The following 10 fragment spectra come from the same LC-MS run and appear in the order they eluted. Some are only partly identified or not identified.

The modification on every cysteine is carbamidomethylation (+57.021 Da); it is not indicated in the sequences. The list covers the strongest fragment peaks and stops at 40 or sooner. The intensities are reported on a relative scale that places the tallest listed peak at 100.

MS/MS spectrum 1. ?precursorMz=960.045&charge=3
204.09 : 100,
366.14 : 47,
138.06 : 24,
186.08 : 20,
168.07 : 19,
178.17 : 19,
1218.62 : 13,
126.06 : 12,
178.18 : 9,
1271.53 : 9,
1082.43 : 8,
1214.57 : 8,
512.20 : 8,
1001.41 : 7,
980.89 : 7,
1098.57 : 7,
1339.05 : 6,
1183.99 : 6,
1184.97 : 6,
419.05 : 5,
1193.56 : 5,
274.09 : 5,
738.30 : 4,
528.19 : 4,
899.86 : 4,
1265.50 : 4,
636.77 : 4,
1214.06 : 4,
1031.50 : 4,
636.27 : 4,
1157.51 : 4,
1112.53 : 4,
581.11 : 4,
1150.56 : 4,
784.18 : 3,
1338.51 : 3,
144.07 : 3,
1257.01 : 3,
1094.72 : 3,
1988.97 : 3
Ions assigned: no ion series assigned
Leading candidate: no peptide assigned
Measured neutral mass: 2877.113 Da

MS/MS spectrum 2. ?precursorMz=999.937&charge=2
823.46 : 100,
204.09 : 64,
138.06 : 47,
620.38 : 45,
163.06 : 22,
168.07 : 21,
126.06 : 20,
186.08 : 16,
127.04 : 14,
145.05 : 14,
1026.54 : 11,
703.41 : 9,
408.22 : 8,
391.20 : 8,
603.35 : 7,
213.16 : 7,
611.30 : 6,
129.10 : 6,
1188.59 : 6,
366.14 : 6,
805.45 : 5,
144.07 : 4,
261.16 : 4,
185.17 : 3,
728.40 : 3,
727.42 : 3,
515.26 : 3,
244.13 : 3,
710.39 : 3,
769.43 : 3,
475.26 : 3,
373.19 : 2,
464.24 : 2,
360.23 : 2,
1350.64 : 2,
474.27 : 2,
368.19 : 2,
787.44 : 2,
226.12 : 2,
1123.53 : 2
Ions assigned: no ion series assigned
Leading candidate: unassigned
Measured neutral mass: 1997.859 Da

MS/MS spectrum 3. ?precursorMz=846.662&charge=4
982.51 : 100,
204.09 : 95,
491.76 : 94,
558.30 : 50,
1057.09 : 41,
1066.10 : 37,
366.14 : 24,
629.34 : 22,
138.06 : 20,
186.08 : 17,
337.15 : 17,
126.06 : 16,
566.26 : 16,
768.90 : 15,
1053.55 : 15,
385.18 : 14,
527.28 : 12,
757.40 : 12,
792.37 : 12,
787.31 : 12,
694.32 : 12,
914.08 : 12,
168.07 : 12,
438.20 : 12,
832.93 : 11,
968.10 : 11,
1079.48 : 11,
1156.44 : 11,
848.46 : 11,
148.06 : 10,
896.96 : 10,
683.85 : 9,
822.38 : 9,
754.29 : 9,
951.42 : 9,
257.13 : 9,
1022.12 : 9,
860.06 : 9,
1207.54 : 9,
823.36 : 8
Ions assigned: no ion series assigned
Leading candidate: unassigned
Measured neutral mass: 3382.619 Da

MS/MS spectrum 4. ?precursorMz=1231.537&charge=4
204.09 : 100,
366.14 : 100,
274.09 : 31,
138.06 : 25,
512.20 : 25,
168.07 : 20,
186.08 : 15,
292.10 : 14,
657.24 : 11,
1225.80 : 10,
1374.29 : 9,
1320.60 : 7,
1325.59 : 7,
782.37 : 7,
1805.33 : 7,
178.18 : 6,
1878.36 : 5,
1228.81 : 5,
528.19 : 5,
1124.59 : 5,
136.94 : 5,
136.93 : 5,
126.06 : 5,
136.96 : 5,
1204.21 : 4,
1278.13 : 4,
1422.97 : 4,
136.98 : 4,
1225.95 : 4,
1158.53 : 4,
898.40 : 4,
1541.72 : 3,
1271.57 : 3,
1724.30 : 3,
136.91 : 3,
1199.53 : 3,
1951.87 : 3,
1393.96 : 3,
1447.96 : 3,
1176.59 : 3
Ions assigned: no ion series assigned
Leading candidate: none found
Measured neutral mass: 4922.119 Da

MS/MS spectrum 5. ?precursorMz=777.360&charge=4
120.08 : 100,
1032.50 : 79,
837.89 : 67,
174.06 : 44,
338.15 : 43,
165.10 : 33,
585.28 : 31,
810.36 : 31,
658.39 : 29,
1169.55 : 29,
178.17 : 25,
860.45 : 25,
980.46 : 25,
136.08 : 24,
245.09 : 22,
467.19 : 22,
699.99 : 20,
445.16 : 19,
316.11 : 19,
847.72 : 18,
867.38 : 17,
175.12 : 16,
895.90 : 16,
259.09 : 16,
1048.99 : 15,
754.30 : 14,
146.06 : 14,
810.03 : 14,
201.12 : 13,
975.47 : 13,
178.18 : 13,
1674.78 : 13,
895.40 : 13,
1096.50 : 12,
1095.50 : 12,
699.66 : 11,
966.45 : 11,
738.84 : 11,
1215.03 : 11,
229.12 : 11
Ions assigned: no ion series assigned
Leading candidate: unknown
Measured neutral mass: 3105.411 Da
Some peaks fit a peptide that may have been co-isolated: FWEVISDEHGIDPTGSYHGDSDLQLER [z=4] - y1 175.12, y5 658.39, y7 860.45, y8 975.47, y9 1032.50, y10 1169.55, y15 1674.78

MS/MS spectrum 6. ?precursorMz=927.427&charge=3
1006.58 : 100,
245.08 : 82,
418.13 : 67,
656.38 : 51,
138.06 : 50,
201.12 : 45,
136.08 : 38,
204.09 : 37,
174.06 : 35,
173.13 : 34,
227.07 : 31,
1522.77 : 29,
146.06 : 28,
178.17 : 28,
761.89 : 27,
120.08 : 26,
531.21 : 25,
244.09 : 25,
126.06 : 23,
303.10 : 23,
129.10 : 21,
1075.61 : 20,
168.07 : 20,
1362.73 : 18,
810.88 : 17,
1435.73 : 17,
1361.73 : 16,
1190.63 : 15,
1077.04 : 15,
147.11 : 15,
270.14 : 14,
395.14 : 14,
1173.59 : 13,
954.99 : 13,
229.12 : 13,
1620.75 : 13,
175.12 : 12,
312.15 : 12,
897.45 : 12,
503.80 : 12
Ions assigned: no ion series assigned
Leading candidate: unassigned
Measured neutral mass: 2779.259 Da

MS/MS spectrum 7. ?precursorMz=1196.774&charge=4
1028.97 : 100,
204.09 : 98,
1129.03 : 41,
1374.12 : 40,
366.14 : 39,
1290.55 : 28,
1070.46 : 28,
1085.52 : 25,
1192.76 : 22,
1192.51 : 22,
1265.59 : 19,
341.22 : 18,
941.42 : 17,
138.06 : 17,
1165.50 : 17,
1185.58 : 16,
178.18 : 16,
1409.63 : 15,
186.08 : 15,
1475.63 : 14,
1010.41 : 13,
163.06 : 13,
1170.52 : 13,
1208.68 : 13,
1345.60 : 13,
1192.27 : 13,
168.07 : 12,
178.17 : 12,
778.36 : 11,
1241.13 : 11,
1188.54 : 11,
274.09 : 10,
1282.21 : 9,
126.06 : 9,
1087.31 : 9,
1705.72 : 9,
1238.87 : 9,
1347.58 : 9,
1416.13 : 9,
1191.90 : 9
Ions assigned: no ion series assigned
Leading candidate: no reliable match
Measured neutral mass: 4783.067 Da

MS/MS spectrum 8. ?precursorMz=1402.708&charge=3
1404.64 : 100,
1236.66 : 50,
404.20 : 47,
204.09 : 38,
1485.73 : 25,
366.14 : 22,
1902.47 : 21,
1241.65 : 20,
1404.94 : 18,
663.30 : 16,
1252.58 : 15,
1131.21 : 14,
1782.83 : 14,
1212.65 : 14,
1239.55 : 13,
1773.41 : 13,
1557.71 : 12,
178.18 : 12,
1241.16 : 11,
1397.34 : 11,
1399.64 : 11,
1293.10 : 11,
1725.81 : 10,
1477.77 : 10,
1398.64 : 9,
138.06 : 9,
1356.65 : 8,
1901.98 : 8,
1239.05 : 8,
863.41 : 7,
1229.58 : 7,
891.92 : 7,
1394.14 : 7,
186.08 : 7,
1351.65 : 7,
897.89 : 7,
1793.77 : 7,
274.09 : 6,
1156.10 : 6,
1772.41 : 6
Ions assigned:
404.20 y3
663.30 y5
1252.58 y11
1351.65 y12
1725.81 y15
863.41 y15++
1782.83 y16
891.92 y16++
1485.73 y27++
1236.66 b11
1156.10 b21++
1212.65 b22++
1241.16 b23++
1477.77 b27++
1772.41 b33++
1901.98 b35++
1241.65 b23++ M+1
1902.47 b35++ M+1
Leading candidate: LGPTHFLEEVLPPSSVTTIYELGPNYVGSFQAVCVPCK
Probability correct: 0.60
Measured neutral mass: 4205.102 Da

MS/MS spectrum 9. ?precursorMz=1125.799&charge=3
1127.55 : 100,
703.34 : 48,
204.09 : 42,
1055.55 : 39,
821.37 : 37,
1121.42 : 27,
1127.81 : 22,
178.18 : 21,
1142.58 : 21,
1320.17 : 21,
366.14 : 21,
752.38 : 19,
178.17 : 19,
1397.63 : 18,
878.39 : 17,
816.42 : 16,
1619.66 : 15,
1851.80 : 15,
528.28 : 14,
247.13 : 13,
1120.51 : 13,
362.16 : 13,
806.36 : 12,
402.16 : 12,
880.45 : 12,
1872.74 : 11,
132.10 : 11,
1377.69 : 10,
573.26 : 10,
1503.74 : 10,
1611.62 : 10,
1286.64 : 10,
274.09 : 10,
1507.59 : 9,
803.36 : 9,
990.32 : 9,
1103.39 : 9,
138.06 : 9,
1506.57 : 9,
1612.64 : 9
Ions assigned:
132.10 y1
247.13 y2
362.16 y3
1121.42 y10
1611.62 y14
1103.39 y10-H2O
803.36 b7-CH4SO
Leading candidate: INEM[+15.9949]DTFGPGDDDEIVFDDIGDDDEDIDDI
Probability correct: 0.60
Measured neutral mass: 3374.375 Da

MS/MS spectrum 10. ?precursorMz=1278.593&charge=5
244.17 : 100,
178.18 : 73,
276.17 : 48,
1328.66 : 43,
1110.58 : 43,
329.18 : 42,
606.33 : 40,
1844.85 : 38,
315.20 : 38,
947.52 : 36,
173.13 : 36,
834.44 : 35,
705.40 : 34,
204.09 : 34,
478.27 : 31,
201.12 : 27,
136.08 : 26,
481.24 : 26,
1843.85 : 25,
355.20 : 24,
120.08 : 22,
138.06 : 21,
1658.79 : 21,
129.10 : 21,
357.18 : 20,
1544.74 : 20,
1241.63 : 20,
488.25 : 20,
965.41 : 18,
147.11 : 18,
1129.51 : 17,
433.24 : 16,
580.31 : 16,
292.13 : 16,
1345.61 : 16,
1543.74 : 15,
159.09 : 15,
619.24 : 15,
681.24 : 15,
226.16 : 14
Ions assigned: no ion series assigned
Leading candidate: unassigned
Measured neutral mass: 6387.929 Da
Some peaks fit a peptide that may have been co-isolated: SIQYTDAGEYICTASNTIGQDSQSMYLEVQYAPK [z=3] - y1 147.11, b2 201.12, y2 244.17, y3 315.20, b3 329.18, y4 478.27, y5 606.33, y6 705.40, y7 834.44, y8 947.52, y9 1110.58, y10 1241.63, y11 1328.66, y13 1543.74, y16 1843.85

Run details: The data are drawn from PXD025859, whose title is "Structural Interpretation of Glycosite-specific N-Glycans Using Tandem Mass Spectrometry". Conditions of this sample: organism: Mus musculus; material: brain; treatment: untreated; extract: MAX glycopeptide enrichment. Peptides were produced with trypsin as the protease. The spectra come from Orbitrap Fusion Lumos, and fragmentation was by HCD.